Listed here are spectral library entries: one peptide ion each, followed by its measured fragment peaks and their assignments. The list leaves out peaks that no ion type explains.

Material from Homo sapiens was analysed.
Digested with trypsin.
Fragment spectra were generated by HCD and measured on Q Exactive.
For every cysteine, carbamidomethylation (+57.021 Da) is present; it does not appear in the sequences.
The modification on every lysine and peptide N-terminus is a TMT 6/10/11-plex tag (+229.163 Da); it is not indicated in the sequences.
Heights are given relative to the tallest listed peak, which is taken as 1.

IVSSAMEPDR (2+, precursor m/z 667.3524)
230.170|1.000 = tag ion;175.119|0.857 = y1+;387.198|0.379 = y3+;
343.254|0.349 = b1+;315.259|0.286 = a1+;687.423|0.235 = b5+;
370.172|0.226 = y3-NH3+;442.322|0.147 = b2+;991.450|0.132 = y9+;
947.506|0.123 = b7+;818.466|0.121 = b6+;616.386|0.111 = b4+;
158.092|0.103 = y1-NH3+;892.381|0.089 = y8+;213.087|0.087 = int(PD);
273.119|0.085 = y2-NH3+;112.087|0.079 = Imm-R-NH3;529.355|0.077 = b3+;
104.053|0.069 = Imm-M;598.375|0.055 = b4-H2O+;102.055|0.055 = Imm-E;
185.092|0.043 = int(PD-CO);659.427|0.041 = a5+;414.327|0.038 = a2+;
669.412|0.037 = b5-H2O+
P(correct): 0.99

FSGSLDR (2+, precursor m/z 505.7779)
175.119|1.000 = y1+;230.170|0.599 = tag ion;608.324|0.308 = b4+;
158.092|0.206 = y1-NH3+;112.087|0.134 = Imm-R-NH3;273.119|0.113 = y2-NH3+;
580.329|0.103 = a4+;377.238|0.095 = b1+;521.291|0.093 = b3+;
120.081|0.075 = Imm-F;349.244|0.070 = a1+;634.316|0.065 = y6+;
464.271|0.060 = b2+;590.314|0.057 = b4-H2O+;232.092|0.045 = int(SGS);
693.414|0.045 = a5+;721.408|0.038 = b5+;547.284|0.034 = y5+;
290.146|0.029 = y2+;229.118|0.029 = int(LD);436.275|0.029 = a2+;
157.108|0.029 = y1-H2O+;173.128|0.025 = int(SL-CO);386.202|0.018 = y3-NH3+;
201.123|0.017 = int(SL)
P(correct): 0.99

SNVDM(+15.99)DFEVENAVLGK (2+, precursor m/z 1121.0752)
230.170|1.000 = tag ion;433.297|0.421 = y2+;645.340|0.404 = b4+;
546.381|0.329 = y3+;376.275|0.284 = y1+;502.319|0.224 = a3+;
431.245|0.221 = b2+;1089.078|0.182 = parent-CH4SO++;843.403|0.179 = b6-CH4SO+;
317.202|0.136 = b1+;120.081|0.133 = Imm-F;530.314|0.112 = b3+;
645.449|0.107 = y4+;617.344|0.078 = a4+;403.250|0.078 = a2+;
716.486|0.072 = y5+;289.207|0.071 = a1+;830.528|0.065 = y6+;
959.572|0.063 = y7+;1334.753|0.052 = y10+;907.402|0.041 = b6+;
1058.640|0.039 = y8+;990.472|0.034 = b7-CH4SO+;1218.581|0.033 = b9-CH4SO+;
102.055|0.032 = Imm-E;728.377|0.032 = b5-CH4SO+;277.118|0.030 = int(FE);
229.119|0.030 = int(EV);1461.669|0.029 = b11-CH4SO+;1347.628|0.027 = b10-CH4SO+
P(correct): 0.99

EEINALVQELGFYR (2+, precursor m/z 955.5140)
230.170|1.000 = tag ion;120.081|0.822 = Imm-F;136.076|0.729 = Imm-Y;
175.119|0.401 = y1+;488.255|0.345 = b2+;359.213|0.229 = b1+;
786.419|0.201 = b5+;715.382|0.191 = b4+;899.504|0.189 = b6+;
101.071|0.177 = Imm-Q;331.218|0.156 = a1+;460.260|0.147 = a2+;
102.055|0.146 = Imm-E;655.357|0.123 = y5+;158.092|0.111 = y1-NH3+;
601.340|0.094 = b3+;321.155|0.090 = y2-NH3+;998.574|0.080 = b7+;
758.429|0.073 = a5+
P(correct): 0.99

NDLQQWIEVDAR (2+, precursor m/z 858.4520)
246.156|1.000 = y2+;230.170|0.464 = tag ion;459.240|0.344 = b2+;
175.119|0.281 = y1+;828.440|0.177 = b5+;159.092|0.176 = Imm-W;
700.382|0.118 = b4+;572.324|0.112 = b3+;158.092|0.108 = y1-NH3+;
229.129|0.088 = y2-NH3+;344.213|0.086 = b1+;101.071|0.060 = Imm-Q;
1257.657|0.060 = y10+;1014.519|0.057 = b6+;102.055|0.046 = Imm-E;
112.087|0.042 = Imm-R-NH3;201.123|0.041 = int(DL-CO);672.387|0.036 = a4+;
849.936|0.034 = parent-NH3++;316.218|0.033 = a1+;1470.741|0.032 = b10+;
888.456|0.032 = y7+;243.134|0.031 = int(IE);986.525|0.030 = a6+;
361.182|0.027 = y3+;229.118|0.026 = int(DL);1016.514|0.025 = y8+
P(correct): 0.99

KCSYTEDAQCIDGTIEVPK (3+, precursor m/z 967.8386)
473.328|1.000 = y2+;671.838|0.484 = b7++;230.170|0.365 = tag ion;
376.275|0.205 = y1+;771.386|0.158 = b9++;707.357|0.128 = b8++;
572.396|0.118 = y3+;701.438|0.105 = y4+;614.326|0.065 = b6++;
965.456|0.063 = b12++;851.399|0.061 = b10++;814.521|0.051 = y5+;
1342.669|0.044 = b7+;136.076|0.043 = Imm-Y;133.043|0.043 = Imm-C(cam);
549.803|0.042 = b5++;499.281|0.041 = b4++;243.133|0.038 = int(IE);
1087.620|0.038 = y8+;587.427|0.037 = b1+;972.593|0.033 = y7+;
101.071|0.032 = Imm-Q;417.748|0.032 = b3++;662.834|0.027 = b7-H2O++;
187.071|0.024 = int(DA);683.429|0.024 = y4-H2O+;762.379|0.024 = b9-H2O++
P(correct): 0.99